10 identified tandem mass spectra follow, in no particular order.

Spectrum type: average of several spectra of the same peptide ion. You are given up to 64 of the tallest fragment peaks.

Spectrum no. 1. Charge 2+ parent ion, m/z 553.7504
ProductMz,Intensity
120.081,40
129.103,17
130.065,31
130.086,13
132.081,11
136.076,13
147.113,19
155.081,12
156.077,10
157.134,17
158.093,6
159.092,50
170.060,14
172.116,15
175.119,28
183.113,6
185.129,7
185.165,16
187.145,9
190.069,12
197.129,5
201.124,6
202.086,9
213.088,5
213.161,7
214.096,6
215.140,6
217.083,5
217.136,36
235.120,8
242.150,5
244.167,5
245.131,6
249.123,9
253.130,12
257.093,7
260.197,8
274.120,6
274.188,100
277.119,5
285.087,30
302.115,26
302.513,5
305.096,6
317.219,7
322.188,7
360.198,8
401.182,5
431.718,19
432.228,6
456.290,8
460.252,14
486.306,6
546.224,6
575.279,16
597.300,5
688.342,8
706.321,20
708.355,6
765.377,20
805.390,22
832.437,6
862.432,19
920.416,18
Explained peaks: 175.119 is y1, 274.188 is y2, 460.252 is y4, 575.279 is y5, 706.321 is y6, 805.390 is y7, 920.416 is y8, 302.115 is b2, 401.182 is b3, 158.093 is y1-NH3, 274.120 is a2, 159.092 is imm W
Candidate sequences: {"WDVMDADVR": "near certain, 99%"}
Monoisotopic mass: 1105.4862 Da
Organism: Escherichia coli
Order taken from the database: A6-D7

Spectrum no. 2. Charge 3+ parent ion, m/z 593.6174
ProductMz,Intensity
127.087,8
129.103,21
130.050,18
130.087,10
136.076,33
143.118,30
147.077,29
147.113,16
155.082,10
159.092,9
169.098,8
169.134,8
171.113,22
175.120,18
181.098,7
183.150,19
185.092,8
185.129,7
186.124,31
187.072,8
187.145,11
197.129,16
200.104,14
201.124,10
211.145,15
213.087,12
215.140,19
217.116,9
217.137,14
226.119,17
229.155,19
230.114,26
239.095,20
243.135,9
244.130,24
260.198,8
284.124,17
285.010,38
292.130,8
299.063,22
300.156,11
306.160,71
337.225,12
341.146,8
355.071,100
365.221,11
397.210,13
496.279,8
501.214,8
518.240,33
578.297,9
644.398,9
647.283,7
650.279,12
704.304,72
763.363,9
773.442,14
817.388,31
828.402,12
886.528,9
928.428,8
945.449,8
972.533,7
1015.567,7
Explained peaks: 175.120 is y1, 306.160 is y2, 518.240 is y4, 647.283 is y5, 704.304 is y6, 817.388 is y7, 945.449 is y8, 292.130 is b2, 650.279 is b6, 763.363 is b7, 501.214 is y4-NH3, 928.428 is y8-NH3, 226.119 is internal GSV-H2O, 244.130 is internal GSV, 284.124 is internal GEP, 300.156 is internal LGE, 397.210 is internal LGEP, 136.076 is imm Y
Candidate sequences: {"YQDGSVLAQLGEPDMR": "near certain, 99%"}
Monoisotopic mass: 1777.8305 Da
Organism: Escherichia coli
Order taken from the database: Y1-Q2, D3-V6, P13-D14

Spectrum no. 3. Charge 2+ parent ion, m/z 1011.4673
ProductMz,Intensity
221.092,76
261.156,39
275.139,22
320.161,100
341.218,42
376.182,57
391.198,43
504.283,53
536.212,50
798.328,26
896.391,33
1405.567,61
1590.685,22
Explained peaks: 261.156 is y3, 376.182 is y4, 536.212 is y5, 896.391 is y8, 1405.567 is y13, 221.092 is b2, 320.161 is b3, 504.283 is b5, 341.218 is internal GVIA
Candidate sequences: {"YGVIALGDSSYVNFC(cam)N(deam)GGK": "very likely, 90%"}
Monoisotopic mass: 2020.9200 Da
Organism: Escherichia coli
Order taken from the database: Y1-G2, I4-A5, G7-Y11, V12-F14, G17-K19

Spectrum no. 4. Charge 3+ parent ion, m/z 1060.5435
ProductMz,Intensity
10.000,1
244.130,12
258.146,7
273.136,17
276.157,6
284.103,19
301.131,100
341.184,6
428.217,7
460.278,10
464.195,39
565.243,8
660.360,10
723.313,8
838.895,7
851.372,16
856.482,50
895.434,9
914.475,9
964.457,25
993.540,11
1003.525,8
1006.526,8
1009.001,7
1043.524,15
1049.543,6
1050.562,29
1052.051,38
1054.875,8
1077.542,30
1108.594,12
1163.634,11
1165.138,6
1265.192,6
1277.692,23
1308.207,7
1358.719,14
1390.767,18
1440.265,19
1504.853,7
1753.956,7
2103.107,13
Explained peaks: 276.157 is y2, 460.278 is y4, 660.360 is y6, 856.482 is y8, 993.540 is y9, 1050.562 is y10, 1277.692 is y12, 1390.767 is y13, 1753.956 is y16, 1003.525 is y18²⁺, 2103.107 is y19, 1052.051 is y19²⁺, 1108.594 is y20²⁺, 1165.138 is y21²⁺, 1308.207 is y24²⁺, 1358.719 is y25²⁺, 1440.265 is y26²⁺, 301.131 is b2, 464.195 is b3, 565.243 is b4, 723.313 is b6, 851.372 is b7, 964.457 is b8, 1077.542 is b9, 838.895 is b14²⁺, 895.434 is b15²⁺, 1009.001 is b17²⁺, 258.146 is y2-H2O, 273.136 is a2, 1049.543 is a9, 1054.875 is parent-NH3³⁺
Candidate sequences: {"YHYTSAQILPHDSYLINLGHPVAEALEK": "near certain, 99%"}
Monoisotopic mass: 3178.6087 Da
Order taken from the database: Y1-H2, S5-A6, H11-D12, S13-Y14, P21-V22, A23-E24, A25-L26, E27-K28

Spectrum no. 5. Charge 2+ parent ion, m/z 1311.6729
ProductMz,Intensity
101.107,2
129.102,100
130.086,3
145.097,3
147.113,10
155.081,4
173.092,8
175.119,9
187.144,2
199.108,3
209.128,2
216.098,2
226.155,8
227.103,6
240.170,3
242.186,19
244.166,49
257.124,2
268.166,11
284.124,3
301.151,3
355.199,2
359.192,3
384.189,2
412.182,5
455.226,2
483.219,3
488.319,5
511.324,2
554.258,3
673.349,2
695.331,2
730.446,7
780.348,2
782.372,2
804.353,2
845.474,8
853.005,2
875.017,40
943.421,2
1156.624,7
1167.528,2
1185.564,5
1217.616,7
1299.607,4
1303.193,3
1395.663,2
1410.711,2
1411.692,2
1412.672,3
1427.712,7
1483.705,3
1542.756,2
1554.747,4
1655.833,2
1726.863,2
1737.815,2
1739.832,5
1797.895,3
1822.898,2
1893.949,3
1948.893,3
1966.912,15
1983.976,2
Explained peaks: 147.113 is y1, 244.166 is y2, 359.192 is y3, 673.349 is y6, 1655.833 is y14, 1726.863 is y15, 1797.895 is y16, 173.092 is b2, 511.324 is b5, 1217.616 is b12, 129.102 is y1-H2O, 130.086 is y1-NH3, 226.155 is y2-H2O, 155.081 is b2-H2O, 268.166 is b3-H2O, 145.097 is a2, 257.124 is internal GQA, 284.124 is internal PEG, 355.199 is internal KPE, 412.182 is internal PEGQ, 483.219 is internal PEGQA, 554.258 is internal PEGQAA, 101.107 is imm K
Candidate sequences: {"ATLKPEGQAALDQLYSQLSNLDPK plus a sodium ion in place of a proton (+21.982 Da), site not determined": "very likely, 90%"}
Organism: Escherichia coli

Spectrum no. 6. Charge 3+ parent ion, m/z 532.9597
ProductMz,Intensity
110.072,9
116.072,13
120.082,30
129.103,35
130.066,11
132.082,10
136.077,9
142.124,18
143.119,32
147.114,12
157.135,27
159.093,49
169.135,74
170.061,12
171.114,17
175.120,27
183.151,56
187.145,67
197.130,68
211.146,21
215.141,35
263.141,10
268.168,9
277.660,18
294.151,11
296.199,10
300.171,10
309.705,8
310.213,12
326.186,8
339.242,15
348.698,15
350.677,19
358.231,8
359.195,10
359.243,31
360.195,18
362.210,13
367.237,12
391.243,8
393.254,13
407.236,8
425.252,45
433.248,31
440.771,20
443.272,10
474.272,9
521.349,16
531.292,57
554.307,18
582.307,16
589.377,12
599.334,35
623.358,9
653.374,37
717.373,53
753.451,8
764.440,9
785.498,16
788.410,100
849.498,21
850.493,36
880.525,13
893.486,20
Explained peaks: 175.120 is y1, 359.243 is y3, 474.272 is y4, 531.292 is y5, 717.373 is y6, 359.195 is y6²⁺, 788.410 is y7, 599.334 is b5, 300.171 is b5²⁺, 348.698 is b6²⁺, 350.677 is y6-NH3²⁺, 582.307 is b5-NH3, 159.093 is imm W
Candidate sequences: {"WKGVQPIAWGDALR": "near certain, 99%"}
Monoisotopic mass: 1595.8572 Da
Organism: Escherichia coli
Order taken from the database: W1-Q5, A12-L13

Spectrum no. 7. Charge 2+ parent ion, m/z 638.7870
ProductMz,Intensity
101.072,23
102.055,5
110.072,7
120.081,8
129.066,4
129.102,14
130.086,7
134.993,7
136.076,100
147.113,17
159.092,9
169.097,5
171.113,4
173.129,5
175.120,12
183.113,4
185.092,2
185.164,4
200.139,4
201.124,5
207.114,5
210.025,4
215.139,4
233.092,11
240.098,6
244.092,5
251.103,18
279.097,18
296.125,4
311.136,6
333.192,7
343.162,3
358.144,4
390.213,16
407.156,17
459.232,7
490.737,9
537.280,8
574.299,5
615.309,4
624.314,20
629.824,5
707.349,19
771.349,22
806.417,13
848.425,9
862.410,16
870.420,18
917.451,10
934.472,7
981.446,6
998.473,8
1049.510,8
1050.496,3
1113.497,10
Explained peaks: 147.113 is y1, 333.192 is y2, 390.213 is y3, 537.280 is y4, 624.314 is y5, 771.349 is y6, 870.420 is y7, 998.473 is y8, 1113.497 is y9, 279.097 is b2, 407.156 is b3, 129.102 is y1-H2O, 130.086 is y1-NH3, 707.349 is y6-CH4SO, 806.417 is y7-CH4SO, 934.472 is y8-CH4SO, 981.446 is y8-NH3, 490.737 is y8-H2O²⁺, 1049.510 is y9-CH4SO, 251.103 is a2, 244.092 is internal DQ, 343.162 is internal DQV, 101.072 is imm Q, 120.081 is imm F, 136.076 is imm Y, 159.092 is imm W, 1050.496 is y9-CH4SO 13C
Candidate sequences: {"YDQVM(ox)SFGWK": "near certain, 99%"}
Monoisotopic mass: 1275.5594 Da
Organism: Escherichia coli
Order taken from the database: none

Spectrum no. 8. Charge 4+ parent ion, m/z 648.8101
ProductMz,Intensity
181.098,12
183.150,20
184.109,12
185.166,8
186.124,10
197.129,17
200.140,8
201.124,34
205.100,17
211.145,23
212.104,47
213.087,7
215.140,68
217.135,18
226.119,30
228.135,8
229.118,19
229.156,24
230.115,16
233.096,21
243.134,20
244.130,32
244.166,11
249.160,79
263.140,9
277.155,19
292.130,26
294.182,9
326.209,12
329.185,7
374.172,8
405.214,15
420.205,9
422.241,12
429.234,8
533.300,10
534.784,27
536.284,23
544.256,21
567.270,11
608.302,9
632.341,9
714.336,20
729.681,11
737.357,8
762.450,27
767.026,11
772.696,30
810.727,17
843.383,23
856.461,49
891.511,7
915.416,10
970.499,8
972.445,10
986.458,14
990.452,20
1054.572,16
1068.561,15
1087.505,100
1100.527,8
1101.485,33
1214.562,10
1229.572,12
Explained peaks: 420.205 is y3, 567.270 is y4, 714.336 is y5, 843.383 is y6, 990.452 is y7, 1087.505 is y8, 544.256 is y8²⁺, 608.302 is y9²⁺, 729.681 is y18³⁺, 772.696 is y19³⁺, 277.155 is b2, 972.445 is y7-H2O, 249.160 is a2, 374.172 is internal PFE
Candidate sequences: {"YLESQRDVEAADKPFEFFMNR": "near certain, 99%"}
Monoisotopic mass: 2591.2115 Da
Order taken from the database: Y1-L2, S4-D12, M19-R21

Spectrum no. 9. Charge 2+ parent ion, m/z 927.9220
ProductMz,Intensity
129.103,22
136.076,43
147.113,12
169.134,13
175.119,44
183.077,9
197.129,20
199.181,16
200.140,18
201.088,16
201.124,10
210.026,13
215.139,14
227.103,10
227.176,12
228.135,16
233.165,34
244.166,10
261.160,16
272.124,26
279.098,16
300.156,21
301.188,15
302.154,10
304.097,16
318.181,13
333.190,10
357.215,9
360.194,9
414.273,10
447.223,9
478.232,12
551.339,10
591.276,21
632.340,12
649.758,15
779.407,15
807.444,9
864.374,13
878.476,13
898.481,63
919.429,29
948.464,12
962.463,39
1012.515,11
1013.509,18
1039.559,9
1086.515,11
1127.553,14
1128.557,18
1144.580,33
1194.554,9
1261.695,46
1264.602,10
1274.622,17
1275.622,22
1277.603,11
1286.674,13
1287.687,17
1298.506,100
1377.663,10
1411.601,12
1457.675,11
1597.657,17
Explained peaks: 147.113 is y1, 244.166 is y2, 301.188 is y3, 414.273 is y4, 898.481 is y8, 1013.509 is y9, 279.098 is b2, 129.103 is y1-H2O, 302.154 is internal MGL, 304.097 is internal DMG, 318.181 is internal GLF, 136.076 is imm Y
Candidate sequences: {"YDMGLFN(deam)DPYSHLGPK": "near certain, 99%"}
Monoisotopic mass: 1853.8294 Da
Organism: Escherichia coli
Order taken from the database: Y1-D2, M3-N7, P9-H12

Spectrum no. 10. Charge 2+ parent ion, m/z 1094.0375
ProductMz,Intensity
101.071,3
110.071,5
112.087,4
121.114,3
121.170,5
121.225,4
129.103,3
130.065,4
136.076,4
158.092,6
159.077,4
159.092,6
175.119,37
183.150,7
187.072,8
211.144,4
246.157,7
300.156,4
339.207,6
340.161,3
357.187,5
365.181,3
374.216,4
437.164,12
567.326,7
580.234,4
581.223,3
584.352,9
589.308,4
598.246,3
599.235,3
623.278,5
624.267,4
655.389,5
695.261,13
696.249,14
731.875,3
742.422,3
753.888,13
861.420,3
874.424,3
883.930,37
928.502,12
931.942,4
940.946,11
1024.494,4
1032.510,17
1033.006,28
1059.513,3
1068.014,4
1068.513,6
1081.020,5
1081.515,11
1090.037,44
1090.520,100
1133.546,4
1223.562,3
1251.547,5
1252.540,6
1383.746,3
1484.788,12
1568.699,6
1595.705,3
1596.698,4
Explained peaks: 175.119 is y1, 246.157 is y2, 374.216 is y3, 584.352 is y5, 655.389 is y6, 742.422 is y7, 928.502 is y8, 1383.746 is y13, 1484.788 is y14, 158.092 is y1-NH3, 357.187 is y3-NH3, 567.326 is y5-NH3, 339.207 is internal PIQ, 101.071 is imm Q, 112.087 is imm R-NH3, 159.092 is imm W
Candidate sequences: {"DTLNSGDTAALAEWSAPIQAR": "near certain, 99%"}
Monoisotopic mass: 2186.0604 Da
Order taken from the database: D1-D7, A9-E13, P17-I18

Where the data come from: Source species: Escherichia coli. Fragment ions were generated by HCD.